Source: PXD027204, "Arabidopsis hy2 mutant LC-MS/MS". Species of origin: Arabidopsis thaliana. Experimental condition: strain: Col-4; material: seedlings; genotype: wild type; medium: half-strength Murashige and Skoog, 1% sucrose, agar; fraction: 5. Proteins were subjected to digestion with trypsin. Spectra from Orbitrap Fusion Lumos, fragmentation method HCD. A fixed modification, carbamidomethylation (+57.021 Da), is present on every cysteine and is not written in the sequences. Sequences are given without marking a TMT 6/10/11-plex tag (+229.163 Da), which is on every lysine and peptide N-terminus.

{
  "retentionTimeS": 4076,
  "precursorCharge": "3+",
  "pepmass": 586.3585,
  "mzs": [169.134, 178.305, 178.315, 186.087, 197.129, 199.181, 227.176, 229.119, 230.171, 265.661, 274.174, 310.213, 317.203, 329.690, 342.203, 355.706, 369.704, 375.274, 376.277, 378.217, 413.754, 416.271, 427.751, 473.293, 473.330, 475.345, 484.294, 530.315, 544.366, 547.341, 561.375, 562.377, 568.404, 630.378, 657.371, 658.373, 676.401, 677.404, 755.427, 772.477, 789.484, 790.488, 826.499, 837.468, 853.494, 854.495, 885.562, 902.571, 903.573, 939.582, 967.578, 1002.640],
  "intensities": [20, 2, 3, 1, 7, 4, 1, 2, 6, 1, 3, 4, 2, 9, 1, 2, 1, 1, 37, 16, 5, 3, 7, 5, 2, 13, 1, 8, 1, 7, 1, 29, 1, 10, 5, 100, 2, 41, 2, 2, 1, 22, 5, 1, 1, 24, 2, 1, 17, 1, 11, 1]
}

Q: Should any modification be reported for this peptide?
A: No, none.

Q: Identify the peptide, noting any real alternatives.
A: SVGGQPVLIDSVK
Confidence: almost certain, 99%

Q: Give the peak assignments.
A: 658.373 [b5], 677.404 [y4], 376.277 [y1], 562.377 [y3], 854.495 [b7], 790.488 [y5], 169.134 [int. PV-28], 903.573 [y6], 475.345 [y2], 967.578 [b8], 630.378 [a5], 530.315 [b4], 197.129 [int. PV], 230.171 [cleaved tag], 826.499 [a7], 473.293 [b3], 199.181 [int. LI-28], 310.213 [int. PVL], 416.271 [b2], 772.477 [y5-18], 755.427 [b6], 885.562 [y6-18], 317.203 [b1], 229.119 [int. ID], 227.176 [int. LI], 837.468 [b7-17], 939.582 [a8], 342.203 [int. LID], 1002.640 [y7], 186.087 [int. GQ], 544.366 [y3-18]

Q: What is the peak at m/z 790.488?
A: Peak m/z 790.488 -> y5: the last 5 residues (IDSVK), charge 1+.

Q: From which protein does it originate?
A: Glutamate-1-semialdehyde 2,1-aminomutase 1, chloroplastic (GSA1, P42799), residues 77 to 89; number of other genes with the same peptide: 1.

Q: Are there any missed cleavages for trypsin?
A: Zero.

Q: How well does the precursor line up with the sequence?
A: The error is +2.1 ppm relative to the theoretical m/z of 586.3573.